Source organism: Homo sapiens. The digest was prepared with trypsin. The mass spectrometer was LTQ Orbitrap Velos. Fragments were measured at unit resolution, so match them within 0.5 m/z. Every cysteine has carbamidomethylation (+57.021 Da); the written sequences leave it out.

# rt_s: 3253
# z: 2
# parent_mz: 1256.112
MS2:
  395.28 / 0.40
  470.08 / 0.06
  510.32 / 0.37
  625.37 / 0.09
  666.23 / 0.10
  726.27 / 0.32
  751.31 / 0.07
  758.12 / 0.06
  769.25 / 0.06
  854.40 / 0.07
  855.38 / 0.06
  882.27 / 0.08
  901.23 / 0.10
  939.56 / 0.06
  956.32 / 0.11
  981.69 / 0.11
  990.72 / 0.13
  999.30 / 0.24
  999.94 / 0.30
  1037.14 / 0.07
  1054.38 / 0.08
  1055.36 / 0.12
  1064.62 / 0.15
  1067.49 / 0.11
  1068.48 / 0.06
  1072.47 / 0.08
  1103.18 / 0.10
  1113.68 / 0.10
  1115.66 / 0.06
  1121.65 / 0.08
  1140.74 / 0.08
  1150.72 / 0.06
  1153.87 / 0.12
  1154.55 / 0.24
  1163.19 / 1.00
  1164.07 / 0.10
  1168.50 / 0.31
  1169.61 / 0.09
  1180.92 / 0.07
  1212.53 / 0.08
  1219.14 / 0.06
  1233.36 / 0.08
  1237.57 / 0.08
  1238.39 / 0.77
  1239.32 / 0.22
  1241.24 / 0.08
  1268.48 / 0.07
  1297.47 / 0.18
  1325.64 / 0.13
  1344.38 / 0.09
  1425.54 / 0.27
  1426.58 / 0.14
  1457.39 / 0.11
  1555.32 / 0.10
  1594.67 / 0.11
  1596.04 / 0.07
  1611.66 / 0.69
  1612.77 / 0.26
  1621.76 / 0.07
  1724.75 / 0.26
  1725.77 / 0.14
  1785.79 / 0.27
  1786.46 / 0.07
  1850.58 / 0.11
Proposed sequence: ADVVESWIGEKENSLKTDDYGR 0.99
PTMs: none | Bonds covered: 13 of 21 | Observed mass: 2510.209 Da | Residues the ladder does not order: A1-D2, V4-E5, S6-W7, G9-E10, S14-L15, T17-D18, Y20-R22
Interpreted peaks: 395.28 y3, 510.32 y4, 726.27 y6, 769.25 b7-18, 854.40 y7, 882.27 b8-18, 939.56 b9-18, 999.94 y17^2, 1054.38 y9, 1113.68 y19^2, 1163.19 y20^2, 1168.50 y10, 1169.61 y10+i, 1297.47 y11, 1325.64 b12-18, 1425.54 y12, 1426.58 y12+i, 1594.67 y14-17, 1611.66 y14, 1612.77 y14+i, 1724.75 y15, 1725.77 y15+i, 1785.79 b16